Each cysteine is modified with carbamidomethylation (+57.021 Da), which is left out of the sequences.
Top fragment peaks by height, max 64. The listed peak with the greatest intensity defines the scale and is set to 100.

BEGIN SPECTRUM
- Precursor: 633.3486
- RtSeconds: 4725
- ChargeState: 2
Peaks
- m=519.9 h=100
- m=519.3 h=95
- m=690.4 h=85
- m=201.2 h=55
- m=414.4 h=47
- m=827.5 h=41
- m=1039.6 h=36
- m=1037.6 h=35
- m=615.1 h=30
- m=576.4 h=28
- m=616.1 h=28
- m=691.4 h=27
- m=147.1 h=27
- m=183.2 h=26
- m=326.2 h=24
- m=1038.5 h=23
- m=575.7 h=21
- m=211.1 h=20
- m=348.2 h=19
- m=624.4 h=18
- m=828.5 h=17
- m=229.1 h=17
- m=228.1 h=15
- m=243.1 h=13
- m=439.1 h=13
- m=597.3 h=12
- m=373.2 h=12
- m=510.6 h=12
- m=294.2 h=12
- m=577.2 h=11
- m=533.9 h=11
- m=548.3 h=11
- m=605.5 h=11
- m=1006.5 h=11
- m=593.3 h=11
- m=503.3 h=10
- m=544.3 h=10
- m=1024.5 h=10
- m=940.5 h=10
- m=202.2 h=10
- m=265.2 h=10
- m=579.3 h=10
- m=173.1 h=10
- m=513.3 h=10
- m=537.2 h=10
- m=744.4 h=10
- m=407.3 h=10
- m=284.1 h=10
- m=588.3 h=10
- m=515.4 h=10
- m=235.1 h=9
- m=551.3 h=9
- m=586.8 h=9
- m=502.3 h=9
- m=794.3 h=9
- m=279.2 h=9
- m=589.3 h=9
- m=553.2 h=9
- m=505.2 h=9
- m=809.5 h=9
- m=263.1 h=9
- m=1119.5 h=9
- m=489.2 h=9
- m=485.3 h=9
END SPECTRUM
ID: DLPIHPGEIFK [99%]
Elemental formula: C60H92N14O16; Theoretical neutral mass: 1264.6816 Da; Explained intensity: 52%; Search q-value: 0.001; Measured neutral mass: 1264.683 Da; Stretches of unproven order: D1-L2, G7-E8
Matched peaks: {"519.3": "y9²⁺ or y4-NH3", "690.4": "y6", "201.2": "a2", "414.4": "y7²⁺", "827.5": "y7", "1037.6": "y9", "576.4": "b5", "691.4": "y6 13C", "147.1": "y1", "326.2": "b3", "1038.5": "y9 13C", "211.1": "b2-H2O", "624.4": "prec-H2O²⁺", "828.5": "y7 13C", "229.1": "b2", "439.1": "b4", "294.2": "y2", "577.2": "b5 13C", "548.3": "a5", "593.3": "y5", "940.5": "y8", "407.3": "y3", "1119.5": "b10"}

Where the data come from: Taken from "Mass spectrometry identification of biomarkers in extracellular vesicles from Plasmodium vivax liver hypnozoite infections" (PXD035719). Proteolytic enzyme: trypsin. Recorded with HCD fragmentation (instrument: Orbitrap Fusion Lumos). Low-resolution MS/MS; allow 0.5 m/z on fragment masses.